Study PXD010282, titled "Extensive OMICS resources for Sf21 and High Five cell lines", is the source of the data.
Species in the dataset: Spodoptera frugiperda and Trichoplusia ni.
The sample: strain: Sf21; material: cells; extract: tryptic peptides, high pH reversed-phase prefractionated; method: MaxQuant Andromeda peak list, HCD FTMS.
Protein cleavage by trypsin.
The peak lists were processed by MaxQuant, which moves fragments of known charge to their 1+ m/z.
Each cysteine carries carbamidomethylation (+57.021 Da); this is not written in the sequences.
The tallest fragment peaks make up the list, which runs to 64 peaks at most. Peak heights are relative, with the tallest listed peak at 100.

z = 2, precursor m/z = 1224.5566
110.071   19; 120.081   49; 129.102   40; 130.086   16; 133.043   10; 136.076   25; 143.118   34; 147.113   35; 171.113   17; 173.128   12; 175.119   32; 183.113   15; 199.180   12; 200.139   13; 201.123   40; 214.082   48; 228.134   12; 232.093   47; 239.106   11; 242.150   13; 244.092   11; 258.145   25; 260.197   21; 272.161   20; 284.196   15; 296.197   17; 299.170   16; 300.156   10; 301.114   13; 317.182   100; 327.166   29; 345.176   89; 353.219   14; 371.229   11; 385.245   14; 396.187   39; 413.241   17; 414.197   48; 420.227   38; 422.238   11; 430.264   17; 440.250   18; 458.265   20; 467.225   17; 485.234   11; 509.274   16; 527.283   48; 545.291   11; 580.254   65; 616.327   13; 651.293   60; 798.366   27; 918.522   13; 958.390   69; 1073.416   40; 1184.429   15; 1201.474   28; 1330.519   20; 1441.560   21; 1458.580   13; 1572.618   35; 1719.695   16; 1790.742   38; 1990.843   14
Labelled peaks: 120.08 is imm(F) | 129.10 is y1-H2O | 130.09 is y1-NH3 | 133.04 is imm(C(cam)) | 143.12 is int(GI-CO) | 147.11 is y1 | 171.11 is int(GI) | 173.13 is int(IS-CO) | 183.11 is int(IS-H2O) | 201.12 is int(IS) | 214.08 is b3-H2O | 232.09 is b3 | 244.09 is int(QD) | 258.15 is int(SGI) | 260.20 is y2 | 272.16 is int(SLA) | 284.20 is int(GII) | 317.18 is a4 | 327.17 is b4-H2O | 345.18 is b4 | 371.23 is int(SGII) | 385.25 is int(ISLA) | 420.23 is y3 | 430.26 is a5 | 440.25 is b5-H2O | 458.27 is b5 | 527.28 is b6-H2O | 545.29 is b6 | 580.25 is y4 | 651.29 is y5 | 798.37 is y6 | 958.39 is y7 | 1073.42 is y8 | 1201.47 is y9 | 1330.52 is y10 | 1441.56 is y11-NH3 | 1458.58 is y11 | 1572.62 is y12 | 1719.70 is y13 | 1790.74 is y14 | 1990.84 is y16
Proposed sequence: SSGIISLAFNQEQDCFACCLK
Conf.: very high, 99%
Precursor mass error: +2.7 ppm; Intensity explained: 76%; From protein: SFRICE_008414 (LOC118271079, A0A2H1VAV9); Protein positions: 9-29; Taxon: Spodoptera frugiperda; Neutral mass: 2447.099 Da